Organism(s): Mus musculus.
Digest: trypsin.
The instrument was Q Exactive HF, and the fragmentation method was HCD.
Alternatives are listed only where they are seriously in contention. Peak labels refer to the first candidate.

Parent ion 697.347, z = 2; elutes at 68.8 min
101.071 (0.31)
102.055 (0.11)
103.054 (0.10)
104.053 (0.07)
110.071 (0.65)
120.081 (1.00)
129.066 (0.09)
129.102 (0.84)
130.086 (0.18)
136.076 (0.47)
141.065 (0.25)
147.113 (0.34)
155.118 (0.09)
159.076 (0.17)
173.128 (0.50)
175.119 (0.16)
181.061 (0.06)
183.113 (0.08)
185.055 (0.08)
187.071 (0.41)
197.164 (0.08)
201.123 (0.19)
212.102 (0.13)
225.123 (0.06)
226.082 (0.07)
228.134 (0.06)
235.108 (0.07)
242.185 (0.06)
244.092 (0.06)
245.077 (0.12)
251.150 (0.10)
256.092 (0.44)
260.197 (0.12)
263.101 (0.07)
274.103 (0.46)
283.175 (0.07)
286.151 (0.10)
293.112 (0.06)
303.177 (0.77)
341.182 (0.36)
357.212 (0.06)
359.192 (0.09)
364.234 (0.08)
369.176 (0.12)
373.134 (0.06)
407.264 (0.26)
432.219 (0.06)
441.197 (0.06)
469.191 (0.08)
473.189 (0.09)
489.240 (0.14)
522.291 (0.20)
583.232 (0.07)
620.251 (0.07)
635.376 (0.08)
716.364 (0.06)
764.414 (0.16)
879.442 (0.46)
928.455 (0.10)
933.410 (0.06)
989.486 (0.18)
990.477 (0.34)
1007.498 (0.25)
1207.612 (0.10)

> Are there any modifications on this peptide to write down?
Yes. Present: deamidation on N9.

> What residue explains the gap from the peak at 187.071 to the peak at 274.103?
A difference of 87.032 is observed; it matches serine (S), residue mass 87.032.

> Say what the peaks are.
- 147.113: y1
- 260.197: y2
- 407.264: y3
- 522.291: y4
- 635.376: y5
- 764.414: y6
- 879.442: y7
- 1007.498: y8
- 1207.612: y10
- 187.071: b2
- 274.103: b3
- 129.102: y1-H2O
- 130.086: y1-NH3
- 242.185: y2-H2O
- 989.486: y8-H2O
- 990.477: y8-NH3
- 256.092: b3-H2O
- 369.176: b4-H2O
- 159.076: a2
- 173.128: internal SL-CO
- 183.113: internal SL-H2O
- 201.123: internal SL
- 235.108: internal N[Deamidated]F-CO
- 244.092: internal QD
- 245.077: internal DE
- 263.101: internal N[Deamidated]F
- 373.134: internal QDE
- 473.189: internal DEIN[Deamidated]
- 101.071: Imm-Q
- 102.055: Imm-E
- 120.081: Imm-F

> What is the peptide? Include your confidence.
ADSLQDEIN[Deamidated]FLK (confidence 0.99)